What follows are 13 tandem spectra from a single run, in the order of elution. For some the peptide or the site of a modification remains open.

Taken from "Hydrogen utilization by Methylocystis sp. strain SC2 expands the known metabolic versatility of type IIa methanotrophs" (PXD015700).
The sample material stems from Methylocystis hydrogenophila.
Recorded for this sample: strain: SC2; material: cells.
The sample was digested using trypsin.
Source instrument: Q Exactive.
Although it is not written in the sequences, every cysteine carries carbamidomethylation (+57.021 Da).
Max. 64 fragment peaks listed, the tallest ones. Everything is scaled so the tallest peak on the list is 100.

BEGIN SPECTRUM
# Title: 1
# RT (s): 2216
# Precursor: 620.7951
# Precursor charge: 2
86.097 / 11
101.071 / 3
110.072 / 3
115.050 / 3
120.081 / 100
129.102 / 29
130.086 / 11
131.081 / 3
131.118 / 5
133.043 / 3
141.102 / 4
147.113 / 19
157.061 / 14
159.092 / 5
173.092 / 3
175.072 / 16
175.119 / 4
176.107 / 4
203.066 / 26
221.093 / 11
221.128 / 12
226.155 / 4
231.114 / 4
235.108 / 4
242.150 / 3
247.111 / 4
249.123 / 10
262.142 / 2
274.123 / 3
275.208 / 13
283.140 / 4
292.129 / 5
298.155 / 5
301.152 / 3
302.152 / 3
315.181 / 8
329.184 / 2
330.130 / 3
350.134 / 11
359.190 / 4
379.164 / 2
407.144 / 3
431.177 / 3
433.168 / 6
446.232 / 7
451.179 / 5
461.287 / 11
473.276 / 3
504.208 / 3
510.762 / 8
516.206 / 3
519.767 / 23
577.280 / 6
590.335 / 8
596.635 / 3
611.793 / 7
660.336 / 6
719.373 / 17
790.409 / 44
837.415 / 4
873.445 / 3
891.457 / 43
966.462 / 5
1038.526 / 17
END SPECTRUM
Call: not identified

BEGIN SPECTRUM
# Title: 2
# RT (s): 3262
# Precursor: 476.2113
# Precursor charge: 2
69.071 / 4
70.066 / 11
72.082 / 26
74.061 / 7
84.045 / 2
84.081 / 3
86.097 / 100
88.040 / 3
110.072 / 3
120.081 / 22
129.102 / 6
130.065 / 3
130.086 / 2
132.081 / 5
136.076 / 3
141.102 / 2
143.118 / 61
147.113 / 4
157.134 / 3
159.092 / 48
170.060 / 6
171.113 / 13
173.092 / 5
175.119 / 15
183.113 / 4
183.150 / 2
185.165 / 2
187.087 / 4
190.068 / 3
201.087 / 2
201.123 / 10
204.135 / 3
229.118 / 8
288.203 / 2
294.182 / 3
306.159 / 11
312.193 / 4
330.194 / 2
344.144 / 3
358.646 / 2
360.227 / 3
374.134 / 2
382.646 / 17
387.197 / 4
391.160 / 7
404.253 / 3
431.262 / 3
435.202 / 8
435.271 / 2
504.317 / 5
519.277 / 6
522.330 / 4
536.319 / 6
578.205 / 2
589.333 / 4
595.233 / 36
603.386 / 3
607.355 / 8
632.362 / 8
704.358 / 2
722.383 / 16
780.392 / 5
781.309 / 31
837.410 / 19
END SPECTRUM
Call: GLWCEMR (98%)
Elemental formula: C40H62N12O11S2
Calculated mass: 950.4102 Da
Bonds covered: 5 of 6
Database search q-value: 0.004
Assigned peaks: 84.05 immonium E-H2O | 86.10 immonium L/I | 143.12 a2 | 159.09 immonium W | 171.11 b2 | 175.12 y1 | 306.16 y2 | 382.65 y5-NH3++ | 391.16 y5++ | 435.20 y3 | 578.21 y4-NH3 | 595.23 y4 | 781.31 y5

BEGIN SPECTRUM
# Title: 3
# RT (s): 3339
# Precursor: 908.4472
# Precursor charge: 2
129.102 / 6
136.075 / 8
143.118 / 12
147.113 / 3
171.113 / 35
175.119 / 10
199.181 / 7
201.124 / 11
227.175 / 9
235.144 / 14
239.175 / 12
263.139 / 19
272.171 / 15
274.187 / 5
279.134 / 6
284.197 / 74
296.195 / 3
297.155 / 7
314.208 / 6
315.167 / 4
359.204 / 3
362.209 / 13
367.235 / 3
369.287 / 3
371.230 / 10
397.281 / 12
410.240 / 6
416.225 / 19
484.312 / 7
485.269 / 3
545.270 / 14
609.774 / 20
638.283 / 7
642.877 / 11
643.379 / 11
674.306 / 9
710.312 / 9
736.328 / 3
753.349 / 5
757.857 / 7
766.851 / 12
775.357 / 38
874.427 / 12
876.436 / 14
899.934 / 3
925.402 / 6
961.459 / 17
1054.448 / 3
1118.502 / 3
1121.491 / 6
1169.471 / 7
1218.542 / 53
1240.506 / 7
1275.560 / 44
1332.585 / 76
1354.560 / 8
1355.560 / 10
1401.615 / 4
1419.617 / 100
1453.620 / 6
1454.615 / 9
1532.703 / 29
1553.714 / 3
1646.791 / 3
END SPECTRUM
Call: not identified

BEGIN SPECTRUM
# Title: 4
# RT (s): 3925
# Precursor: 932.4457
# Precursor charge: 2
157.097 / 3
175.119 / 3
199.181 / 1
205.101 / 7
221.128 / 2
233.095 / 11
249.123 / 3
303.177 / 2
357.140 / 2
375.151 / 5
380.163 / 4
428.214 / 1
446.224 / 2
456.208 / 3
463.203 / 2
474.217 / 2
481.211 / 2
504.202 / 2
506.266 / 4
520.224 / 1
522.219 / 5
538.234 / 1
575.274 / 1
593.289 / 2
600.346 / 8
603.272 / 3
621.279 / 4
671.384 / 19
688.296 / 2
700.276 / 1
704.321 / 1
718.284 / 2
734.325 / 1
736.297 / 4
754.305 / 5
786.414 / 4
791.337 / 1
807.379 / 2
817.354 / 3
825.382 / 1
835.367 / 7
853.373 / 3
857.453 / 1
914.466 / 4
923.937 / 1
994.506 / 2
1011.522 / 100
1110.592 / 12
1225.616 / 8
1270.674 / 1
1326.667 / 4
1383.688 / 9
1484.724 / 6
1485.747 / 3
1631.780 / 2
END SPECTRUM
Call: unknown

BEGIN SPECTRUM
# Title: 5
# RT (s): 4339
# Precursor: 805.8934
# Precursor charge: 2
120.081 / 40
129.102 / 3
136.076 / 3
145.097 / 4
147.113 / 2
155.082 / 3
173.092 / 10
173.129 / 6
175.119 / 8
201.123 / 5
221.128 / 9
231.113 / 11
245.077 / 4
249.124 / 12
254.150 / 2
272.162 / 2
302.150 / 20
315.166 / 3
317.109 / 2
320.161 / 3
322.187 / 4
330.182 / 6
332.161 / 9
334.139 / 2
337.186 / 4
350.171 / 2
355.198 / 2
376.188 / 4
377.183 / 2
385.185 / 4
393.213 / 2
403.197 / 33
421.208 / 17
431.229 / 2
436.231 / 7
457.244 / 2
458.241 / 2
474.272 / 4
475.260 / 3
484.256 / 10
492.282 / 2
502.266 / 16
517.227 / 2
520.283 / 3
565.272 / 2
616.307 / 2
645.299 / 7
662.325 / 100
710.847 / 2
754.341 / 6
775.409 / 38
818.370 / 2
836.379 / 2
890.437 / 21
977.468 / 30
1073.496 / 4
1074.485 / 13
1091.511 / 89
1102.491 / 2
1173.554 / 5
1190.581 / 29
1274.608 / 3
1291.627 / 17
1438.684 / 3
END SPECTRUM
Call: ATFTVNSDIPP(ox)NYR (70%)
Assigned peaks: 120.08 immonium F | 136.08 immonium Y | 145.10 a2 | 155.08 b2-H2O | 173.09 b2 | 173.13 int. TV-CO | 175.12 y1 | 201.12 int. TV | 221.13 int. TF-CO | 231.11 int. TF-H2O | 249.12 int. TF | 302.15 b3-H2O | 315.17 int. TVN | 317.11 int. NSD | 320.16 b3 | 332.16 int. TFT-H2O | 350.17 int. TFT | 393.21 a4 | 403.20 b4-H2O | 421.21 b4 | 502.27 b5-H2O | 565.27 y4 | 616.31 b6-H2O | 645.30 y5-NH3 | 662.33 y5 | 710.85 y12-H2O++ | 775.41 y6 | 818.37 b8-H2O | 836.38 b8 | 890.44 y7 | 977.47 y8 | 1073.50 y9-H2O | 1074.49 y9-NH3 | 1091.51 y9 | 1173.55 y10-NH3 | 1190.58 y10 | 1274.61 y11-NH3 | 1291.63 y11 | 1438.68 y12

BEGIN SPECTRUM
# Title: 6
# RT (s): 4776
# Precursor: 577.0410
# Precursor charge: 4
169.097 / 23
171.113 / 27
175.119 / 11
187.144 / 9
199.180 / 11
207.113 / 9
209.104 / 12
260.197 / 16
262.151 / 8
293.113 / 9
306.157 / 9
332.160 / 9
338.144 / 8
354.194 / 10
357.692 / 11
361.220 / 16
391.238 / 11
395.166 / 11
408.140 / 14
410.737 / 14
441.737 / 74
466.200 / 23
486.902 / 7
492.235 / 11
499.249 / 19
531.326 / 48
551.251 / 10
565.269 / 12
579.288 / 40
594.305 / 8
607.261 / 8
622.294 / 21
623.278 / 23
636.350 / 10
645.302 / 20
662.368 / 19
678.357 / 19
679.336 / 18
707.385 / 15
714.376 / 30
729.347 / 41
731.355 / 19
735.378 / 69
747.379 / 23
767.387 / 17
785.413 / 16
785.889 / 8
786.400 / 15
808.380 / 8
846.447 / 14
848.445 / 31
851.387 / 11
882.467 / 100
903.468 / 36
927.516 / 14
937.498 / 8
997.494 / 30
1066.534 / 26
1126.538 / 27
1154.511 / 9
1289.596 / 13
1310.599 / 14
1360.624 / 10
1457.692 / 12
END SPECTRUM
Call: none found

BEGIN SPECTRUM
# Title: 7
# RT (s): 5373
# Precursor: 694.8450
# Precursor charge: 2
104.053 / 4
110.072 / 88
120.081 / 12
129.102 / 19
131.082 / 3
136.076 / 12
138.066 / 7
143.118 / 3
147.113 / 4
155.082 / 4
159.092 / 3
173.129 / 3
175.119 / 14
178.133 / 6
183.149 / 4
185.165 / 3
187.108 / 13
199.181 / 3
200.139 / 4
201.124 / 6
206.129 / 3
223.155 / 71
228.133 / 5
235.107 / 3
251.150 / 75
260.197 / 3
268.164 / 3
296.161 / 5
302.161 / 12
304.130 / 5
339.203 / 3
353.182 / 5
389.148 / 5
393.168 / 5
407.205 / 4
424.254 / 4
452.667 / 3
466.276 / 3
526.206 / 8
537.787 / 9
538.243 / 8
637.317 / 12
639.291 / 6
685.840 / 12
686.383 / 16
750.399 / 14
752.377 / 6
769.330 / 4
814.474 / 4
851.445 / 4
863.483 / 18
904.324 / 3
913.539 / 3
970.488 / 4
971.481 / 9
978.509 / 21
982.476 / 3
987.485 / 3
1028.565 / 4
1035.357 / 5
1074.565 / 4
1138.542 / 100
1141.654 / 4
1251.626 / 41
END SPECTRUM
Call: HLCDLLVMMTR (99%)
Elemental formula: C58H101N17O16S3
Calculated mass: 1387.6774 Da
Bonds covered: 9 of 10
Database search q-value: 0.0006
Assigned peaks: 104.05 immonium M | 110.07 immonium H | 175.12 y1 | 223.16 a2 | 251.15 b2 | 389.15 int. LCD | 393.17 b3-H2O | 407.21 y3 | 526.21 b4 | 538.24 y4 | 637.32 y5 | 639.29 b5 | 685.84 precursor-H2O++ | 750.40 y6 | 752.38 b6 | 851.45 b7 | 863.48 y7 | 978.51 y8 | 982.48 b8 | 1138.54 y9 | 1251.63 y10

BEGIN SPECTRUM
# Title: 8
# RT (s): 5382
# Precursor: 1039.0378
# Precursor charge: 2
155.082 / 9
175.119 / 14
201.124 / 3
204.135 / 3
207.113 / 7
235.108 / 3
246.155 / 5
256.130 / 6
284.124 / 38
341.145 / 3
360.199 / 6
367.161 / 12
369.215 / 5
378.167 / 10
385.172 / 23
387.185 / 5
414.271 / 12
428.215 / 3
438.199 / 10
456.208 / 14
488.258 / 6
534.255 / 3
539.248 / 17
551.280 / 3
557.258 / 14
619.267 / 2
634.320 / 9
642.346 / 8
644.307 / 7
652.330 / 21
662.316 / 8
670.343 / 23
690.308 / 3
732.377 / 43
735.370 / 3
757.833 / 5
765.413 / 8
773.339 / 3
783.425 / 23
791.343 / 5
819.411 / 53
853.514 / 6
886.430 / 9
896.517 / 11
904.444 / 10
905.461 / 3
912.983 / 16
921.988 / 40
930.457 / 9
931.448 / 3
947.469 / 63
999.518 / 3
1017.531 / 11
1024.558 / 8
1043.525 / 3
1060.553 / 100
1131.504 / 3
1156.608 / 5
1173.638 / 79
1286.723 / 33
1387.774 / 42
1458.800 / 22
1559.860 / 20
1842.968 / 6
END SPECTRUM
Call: YAPGE(me)SATLIIQSPFQNAR (35%)
Assigned peaks: 155.08 int. PG | 175.12 y1 | 207.11 a2 | 235.11 b2 | 246.16 y2 | 360.20 y3 | 385.17 int. PGE(me)S | 456.21 int. PGE(me)SA | 488.26 y4 | 557.26 int. PGE(me)SAT | 619.27 b6 | 662.32 a7 | 690.31 b7 | 732.38 y6 | 773.34 b8-H2O | 819.41 y7 | 886.43 b9-H2O | 904.44 b9 | 912.98 y17-H2O++ | 921.99 y17++ | 947.47 y8 | 999.52 b10-H2O | 1017.53 b10 | 1043.53 y9-NH3 | 1060.55 y9 | 1156.61 y10-NH3 | 1173.64 y10 | 1286.72 y11 | 1387.77 y12 | 1458.80 y13 | 1842.97 y17

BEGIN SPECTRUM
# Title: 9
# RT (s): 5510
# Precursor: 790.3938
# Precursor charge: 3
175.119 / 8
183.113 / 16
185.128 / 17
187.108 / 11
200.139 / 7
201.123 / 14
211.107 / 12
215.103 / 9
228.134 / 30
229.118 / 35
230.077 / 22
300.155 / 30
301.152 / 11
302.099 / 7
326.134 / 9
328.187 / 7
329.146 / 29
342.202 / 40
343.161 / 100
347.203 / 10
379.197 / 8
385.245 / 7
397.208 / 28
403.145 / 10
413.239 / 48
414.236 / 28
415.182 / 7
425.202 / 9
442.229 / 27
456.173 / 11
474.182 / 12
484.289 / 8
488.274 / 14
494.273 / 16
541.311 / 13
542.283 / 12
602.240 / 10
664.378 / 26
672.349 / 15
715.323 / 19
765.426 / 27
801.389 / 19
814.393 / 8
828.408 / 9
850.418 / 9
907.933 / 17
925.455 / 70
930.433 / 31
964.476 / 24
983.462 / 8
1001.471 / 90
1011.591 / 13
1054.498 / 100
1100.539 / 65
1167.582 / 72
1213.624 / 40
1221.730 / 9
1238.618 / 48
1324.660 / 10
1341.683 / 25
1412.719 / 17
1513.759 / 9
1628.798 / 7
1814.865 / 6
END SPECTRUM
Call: unknown

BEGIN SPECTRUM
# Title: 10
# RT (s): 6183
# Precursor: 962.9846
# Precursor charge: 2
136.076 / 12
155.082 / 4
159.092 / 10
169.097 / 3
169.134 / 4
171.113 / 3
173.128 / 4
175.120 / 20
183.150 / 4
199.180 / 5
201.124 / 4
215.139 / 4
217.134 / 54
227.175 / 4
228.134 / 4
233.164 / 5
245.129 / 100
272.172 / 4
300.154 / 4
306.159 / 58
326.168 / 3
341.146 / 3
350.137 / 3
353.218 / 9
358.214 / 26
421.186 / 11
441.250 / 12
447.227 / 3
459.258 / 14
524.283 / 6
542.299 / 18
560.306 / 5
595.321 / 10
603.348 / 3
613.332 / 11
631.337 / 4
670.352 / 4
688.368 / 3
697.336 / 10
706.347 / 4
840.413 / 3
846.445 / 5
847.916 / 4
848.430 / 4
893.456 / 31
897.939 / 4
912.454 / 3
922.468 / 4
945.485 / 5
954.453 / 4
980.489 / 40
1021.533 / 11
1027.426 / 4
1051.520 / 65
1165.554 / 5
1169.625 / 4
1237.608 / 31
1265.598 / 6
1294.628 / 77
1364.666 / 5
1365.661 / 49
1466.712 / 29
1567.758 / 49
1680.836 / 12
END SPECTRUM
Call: PFITTAGWASPVYIDMR (99%)
Elemental formula: C90H133N21O24S
Calculated mass: 1923.9553 Da
Bonds covered: 13 of 16
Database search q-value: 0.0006
Assigned peaks: 136.08 immonium Y | 159.09 immonium W | 175.12 y1 | 215.14 int. IT | 217.13 a2 | 245.13 b2 | 306.16 y2 | 358.21 b3 | 421.19 y3 | 441.25 b4-H2O | 447.23 int. SPVY | 459.26 b4 | 542.30 b5-H2O | 560.31 b5 | 613.33 b6-H2O | 670.35 b7-H2O | 688.37 b7 | 697.34 y5 | 893.46 y7 | 945.49 b9 | 980.49 y8 | 1051.52 y9 | 1237.61 y10 | 1294.63 y11 | 1365.66 y12 | 1466.71 y13 | 1567.76 y14 | 1680.84 y15

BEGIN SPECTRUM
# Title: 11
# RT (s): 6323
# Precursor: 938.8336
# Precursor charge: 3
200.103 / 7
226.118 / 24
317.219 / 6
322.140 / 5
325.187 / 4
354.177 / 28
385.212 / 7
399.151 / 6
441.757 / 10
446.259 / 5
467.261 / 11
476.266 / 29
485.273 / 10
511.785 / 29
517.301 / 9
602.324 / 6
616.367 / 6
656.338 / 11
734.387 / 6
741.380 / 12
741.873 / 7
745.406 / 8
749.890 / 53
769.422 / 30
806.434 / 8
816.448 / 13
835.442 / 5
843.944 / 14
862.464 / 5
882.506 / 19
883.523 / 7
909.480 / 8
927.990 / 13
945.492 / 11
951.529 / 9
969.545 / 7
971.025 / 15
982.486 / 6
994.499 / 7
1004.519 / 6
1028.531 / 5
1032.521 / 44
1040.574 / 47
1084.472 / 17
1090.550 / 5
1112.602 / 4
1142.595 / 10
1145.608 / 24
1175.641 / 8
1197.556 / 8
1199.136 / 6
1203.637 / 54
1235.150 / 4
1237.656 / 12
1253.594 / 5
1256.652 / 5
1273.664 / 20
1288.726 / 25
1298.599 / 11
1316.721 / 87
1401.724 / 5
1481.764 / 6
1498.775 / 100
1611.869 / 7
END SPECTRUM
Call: E(me)RGEIAVISAYLPQQLSEAEVAEAVK (30%); or ERGE(me)IAVISAYLPQQLSEAEVAEAVK (30%); or ER(me)GEIAVISAYLPQQLSEAEVAEAVK (20%)
The doubt is over which residue is modified.
Assigned peaks under the best match: 226.12 int. PQ | 317.22 y3 | 322.14 int. SAY | 354.18 int. PQQ | 385.21 b7++ | 441.76 b8++ | 446.26 y4 | 467.26 int. LPQQ | 476.27 b9-H2O++ | 485.27 b9++ | 511.79 b10-H2O++ | 517.30 y5 | 602.32 b11++ | 616.37 y6 | 741.38 y14-NH3++ | 745.41 y7 | 749.89 y14++ | 769.42 b7 | 806.43 y15++ | 816.45 y8 | 882.51 b8 | 945.49 y9 | 951.53 b9-H2O | 969.55 b9 | 1032.52 y10 | 1040.57 b10 | 1145.61 y11 | 1175.64 a11 | 1203.64 b11 | 1273.66 y12 | 1288.73 a12 | 1316.72 b12 | 1401.72 y13 | 1498.78 y14 | 1611.87 y15

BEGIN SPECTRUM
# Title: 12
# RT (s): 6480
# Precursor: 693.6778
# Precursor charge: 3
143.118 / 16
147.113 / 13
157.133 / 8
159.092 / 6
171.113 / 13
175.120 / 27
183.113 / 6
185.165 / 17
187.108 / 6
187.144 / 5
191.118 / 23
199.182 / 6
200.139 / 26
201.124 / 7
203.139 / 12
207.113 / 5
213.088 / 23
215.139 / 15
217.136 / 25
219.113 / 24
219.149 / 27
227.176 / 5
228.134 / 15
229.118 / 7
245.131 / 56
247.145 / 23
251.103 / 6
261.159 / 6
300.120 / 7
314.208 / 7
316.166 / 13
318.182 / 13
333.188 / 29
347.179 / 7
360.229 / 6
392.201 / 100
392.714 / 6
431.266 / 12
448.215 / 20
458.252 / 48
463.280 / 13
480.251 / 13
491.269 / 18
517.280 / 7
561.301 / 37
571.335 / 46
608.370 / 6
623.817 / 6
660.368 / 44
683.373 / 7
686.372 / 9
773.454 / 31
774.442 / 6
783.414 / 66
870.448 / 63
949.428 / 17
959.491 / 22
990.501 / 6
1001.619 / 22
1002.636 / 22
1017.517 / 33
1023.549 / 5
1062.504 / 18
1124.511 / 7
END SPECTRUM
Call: no reliable match

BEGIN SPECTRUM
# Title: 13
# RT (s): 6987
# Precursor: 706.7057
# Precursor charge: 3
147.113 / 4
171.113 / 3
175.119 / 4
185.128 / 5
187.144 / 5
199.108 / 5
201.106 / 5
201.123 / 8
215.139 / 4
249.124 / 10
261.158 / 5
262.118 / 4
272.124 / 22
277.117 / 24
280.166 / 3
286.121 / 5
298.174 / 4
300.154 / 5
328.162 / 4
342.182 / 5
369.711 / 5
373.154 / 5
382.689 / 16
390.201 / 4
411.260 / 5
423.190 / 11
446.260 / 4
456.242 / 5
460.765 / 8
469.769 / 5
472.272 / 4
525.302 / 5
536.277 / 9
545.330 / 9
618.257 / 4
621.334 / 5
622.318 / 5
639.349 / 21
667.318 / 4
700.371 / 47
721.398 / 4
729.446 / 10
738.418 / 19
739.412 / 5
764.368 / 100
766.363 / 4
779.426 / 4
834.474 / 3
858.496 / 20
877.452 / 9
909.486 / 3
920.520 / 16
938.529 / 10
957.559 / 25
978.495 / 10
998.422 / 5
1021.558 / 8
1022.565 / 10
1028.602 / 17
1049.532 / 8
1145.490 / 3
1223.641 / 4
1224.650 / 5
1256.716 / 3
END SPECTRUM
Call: PTVINNVLSMATIPMIM(ox)EK (99%)
Elemental formula: C92H160N22O28S3
Calculated mass: 2117.0935 Da
Bonds covered: 15 of 18
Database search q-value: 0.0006
Assigned peaks: 147.11 y1 | 171.11 a2 | 187.14 int. TI-CO | 199.11 b2 | 201.12 int. TV | 215.14 int. TI | 280.17 b3-H2O | 298.17 b3 | 328.16 int. NNV | 342.18 int. IPM | 382.69 y6++ | 411.26 b4 | 423.19 y3 | 525.30 b5 | 536.28 y4 | 621.33 b6-H2O | 622.32 b6-NH3 | 639.35 b6 | 667.32 y5 | 700.37 y6-CH4SO | 721.40 b7-NH3 | 738.42 b7 | 764.37 y6 | 834.47 b8-NH3 | 877.45 y7 | 920.52 b9-H2O | 938.53 b9 | 978.50 y8 | 1049.53 y9 | 1223.64 b12-H2O | 1224.65 b12-NH3